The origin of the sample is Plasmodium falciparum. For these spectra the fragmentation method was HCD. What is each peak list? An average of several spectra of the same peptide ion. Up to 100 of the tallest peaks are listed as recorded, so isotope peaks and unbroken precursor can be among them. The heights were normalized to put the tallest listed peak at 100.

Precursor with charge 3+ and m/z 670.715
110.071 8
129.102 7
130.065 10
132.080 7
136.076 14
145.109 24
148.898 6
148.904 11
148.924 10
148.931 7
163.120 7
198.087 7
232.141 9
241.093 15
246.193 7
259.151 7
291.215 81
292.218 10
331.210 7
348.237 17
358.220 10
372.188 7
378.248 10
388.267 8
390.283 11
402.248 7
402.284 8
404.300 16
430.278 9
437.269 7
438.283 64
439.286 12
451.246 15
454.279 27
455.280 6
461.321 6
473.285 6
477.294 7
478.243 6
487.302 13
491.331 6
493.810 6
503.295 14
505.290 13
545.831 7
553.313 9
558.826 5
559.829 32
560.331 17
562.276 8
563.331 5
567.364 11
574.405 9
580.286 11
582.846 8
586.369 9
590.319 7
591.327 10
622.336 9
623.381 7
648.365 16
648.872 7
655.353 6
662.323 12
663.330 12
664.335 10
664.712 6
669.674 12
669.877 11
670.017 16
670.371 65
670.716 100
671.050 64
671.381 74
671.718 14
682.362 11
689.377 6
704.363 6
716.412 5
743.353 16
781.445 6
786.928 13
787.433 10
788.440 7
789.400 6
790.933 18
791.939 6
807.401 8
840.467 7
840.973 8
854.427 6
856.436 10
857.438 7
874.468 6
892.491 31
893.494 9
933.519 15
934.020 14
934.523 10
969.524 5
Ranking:
  [+144.1021]-SVVGVEMK[+144.1021]PLEDFK[+144.1021] (prob. 0.99)
Modified residues: an iTRAQ 4-plex tag on the N-terminus, an iTRAQ 4-plex tag on K8 and an iTRAQ 4-plex tag on K14
Molecular formula: C83[13C]9H152N19[15N]3O25S
Monoisotopic mass: 2009.1233 Da
Cleavages seen: 12 of 13
Order taken from the database: P9-L10
Marked peaks: 145.109: cleaved tag, 232.141: b1, 291.215: y1, 292.218: y1 M+1, 331.210: b2, 402.284: a3, 430.278: b3, 438.283: y2, 439.286: y2 M+1, 487.302: b4, 553.313: y3, 559.829: b8^2, 560.331: b8^2 M+1, 582.846: y7^2, 586.369: b5, 648.365: y8^2, 648.872: y8^2 M+1, 664.335: y4-18, 664.712: parent-18^3, 670.716: parent^3, 671.050: parent^3 M+1, 671.381: parent^3 M+2, 671.718: parent^3 M+3, 682.362: y4, 786.928: b12^2, 787.433: b12^2 M+1, 790.933: y11^2, 840.467: y12^2, 840.973: y12^2 M+1, 874.468: y6-18, 892.491: y6, 893.494: y6 M+1